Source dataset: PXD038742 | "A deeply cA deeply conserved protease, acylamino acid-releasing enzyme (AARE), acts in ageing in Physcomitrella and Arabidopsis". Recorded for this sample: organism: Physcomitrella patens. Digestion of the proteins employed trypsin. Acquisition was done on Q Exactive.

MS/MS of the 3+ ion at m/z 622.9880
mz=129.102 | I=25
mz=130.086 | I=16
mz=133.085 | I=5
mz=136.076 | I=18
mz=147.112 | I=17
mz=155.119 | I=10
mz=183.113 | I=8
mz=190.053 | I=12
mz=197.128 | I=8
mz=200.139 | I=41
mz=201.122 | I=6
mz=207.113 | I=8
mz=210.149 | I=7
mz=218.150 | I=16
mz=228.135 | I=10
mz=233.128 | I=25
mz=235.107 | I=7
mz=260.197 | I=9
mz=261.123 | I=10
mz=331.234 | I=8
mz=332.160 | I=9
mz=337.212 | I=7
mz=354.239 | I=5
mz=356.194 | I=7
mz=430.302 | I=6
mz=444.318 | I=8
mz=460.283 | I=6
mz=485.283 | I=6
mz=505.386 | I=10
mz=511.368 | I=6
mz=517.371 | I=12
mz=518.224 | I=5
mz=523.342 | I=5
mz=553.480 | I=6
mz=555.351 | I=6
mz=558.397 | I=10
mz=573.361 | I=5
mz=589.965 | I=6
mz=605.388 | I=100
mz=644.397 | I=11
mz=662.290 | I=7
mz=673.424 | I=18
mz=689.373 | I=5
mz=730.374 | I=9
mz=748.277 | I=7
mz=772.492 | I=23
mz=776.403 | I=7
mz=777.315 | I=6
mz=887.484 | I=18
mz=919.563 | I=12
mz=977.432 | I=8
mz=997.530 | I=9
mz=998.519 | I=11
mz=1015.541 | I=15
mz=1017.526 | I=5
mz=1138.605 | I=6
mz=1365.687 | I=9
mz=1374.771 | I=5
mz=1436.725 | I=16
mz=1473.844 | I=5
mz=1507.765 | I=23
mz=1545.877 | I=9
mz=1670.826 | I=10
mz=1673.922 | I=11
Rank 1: VPYAADDDTFVDKVIAK (confidence 99%)
Molecular formula: C85H131N19O28 | Cleavages seen: 13 of 16 | Stretches of unproven order: D6-T9
Peaks accounted for: y1 (147.112), y2 (218.150), y3 (331.234), y4 (430.302), y5 (558.397), y6 (673.424), y6++ (337.212), y7 (772.492), y8 (919.563), y8++ (460.283), y12 (1365.687), y13 (1436.725), y14 (1507.765), y15 (1670.826), y16+++ (589.965), b2 (197.128), y1-H2O (129.102), y1-NH3 (130.086), y2-H2O (200.139), y2-NH3 (201.122), internal PYA (332.160), internal PYAAD (518.224), Imm-Y (136.076)